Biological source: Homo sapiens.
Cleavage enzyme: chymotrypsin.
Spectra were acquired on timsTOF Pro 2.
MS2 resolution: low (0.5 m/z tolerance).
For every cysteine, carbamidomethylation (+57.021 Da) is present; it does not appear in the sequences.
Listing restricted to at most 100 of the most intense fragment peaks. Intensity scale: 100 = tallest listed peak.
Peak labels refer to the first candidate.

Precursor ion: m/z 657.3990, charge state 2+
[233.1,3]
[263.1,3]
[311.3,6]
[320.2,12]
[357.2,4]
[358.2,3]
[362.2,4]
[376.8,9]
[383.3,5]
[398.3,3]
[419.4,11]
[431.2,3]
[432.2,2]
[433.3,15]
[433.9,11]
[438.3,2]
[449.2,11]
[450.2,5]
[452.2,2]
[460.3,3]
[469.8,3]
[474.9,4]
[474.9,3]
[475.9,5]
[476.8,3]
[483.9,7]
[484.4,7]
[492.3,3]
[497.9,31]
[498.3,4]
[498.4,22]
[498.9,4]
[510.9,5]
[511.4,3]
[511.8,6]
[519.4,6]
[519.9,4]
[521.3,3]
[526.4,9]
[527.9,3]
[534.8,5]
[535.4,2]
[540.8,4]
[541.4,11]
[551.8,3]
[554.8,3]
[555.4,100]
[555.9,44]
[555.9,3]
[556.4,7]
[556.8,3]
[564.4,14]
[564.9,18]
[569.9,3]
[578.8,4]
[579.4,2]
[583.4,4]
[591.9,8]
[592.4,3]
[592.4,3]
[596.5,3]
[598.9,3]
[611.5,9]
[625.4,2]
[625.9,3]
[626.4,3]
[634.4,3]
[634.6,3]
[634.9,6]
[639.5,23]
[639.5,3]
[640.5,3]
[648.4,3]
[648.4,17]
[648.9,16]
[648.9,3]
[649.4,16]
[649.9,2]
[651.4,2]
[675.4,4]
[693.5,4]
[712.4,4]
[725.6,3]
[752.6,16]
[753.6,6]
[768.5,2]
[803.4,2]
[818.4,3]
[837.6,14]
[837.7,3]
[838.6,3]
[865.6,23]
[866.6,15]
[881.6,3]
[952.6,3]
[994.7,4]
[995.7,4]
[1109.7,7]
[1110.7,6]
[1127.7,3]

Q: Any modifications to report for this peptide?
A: Modifications to report: none.

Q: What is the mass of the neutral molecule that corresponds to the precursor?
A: 1312.783 Da = 2 × (m/z − 1.00728).

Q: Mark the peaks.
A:
| m/z | ion |
|---|---|
| 320.2 | y2 +DW |
| 449.2 | y3 +E |
| 675.4 | y5 +LI |
| 398.3 | b3 +RLK |
| 526.4 | b4 +K |
| 639.5 | b5 +I |
| 752.6 | b6 +L |
| 376.8 | b6++ |
| 865.6 | b7 +I |
| 433.3 | b7++ |
| 994.7 | b8 +E |
| 497.9 | b8++ |
| 1109.7 | b9 +D |
| 555.4 | b9++ |
| 431.2 | y3-H2O |
| 498.4 | a4 |
| 611.5 | a5 |
| 837.6 | a7 |
| 648.4 | p-H2O++ |
| 753.6 | b6 13C |
| 866.6 | b7 13C |
| 1110.7 | b9 13C |

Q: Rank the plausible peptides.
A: RLKKILIEDW (firm)

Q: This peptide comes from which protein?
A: Glucosidase 2 subunit beta (PRKCSH, P14314), residues 139 to 148.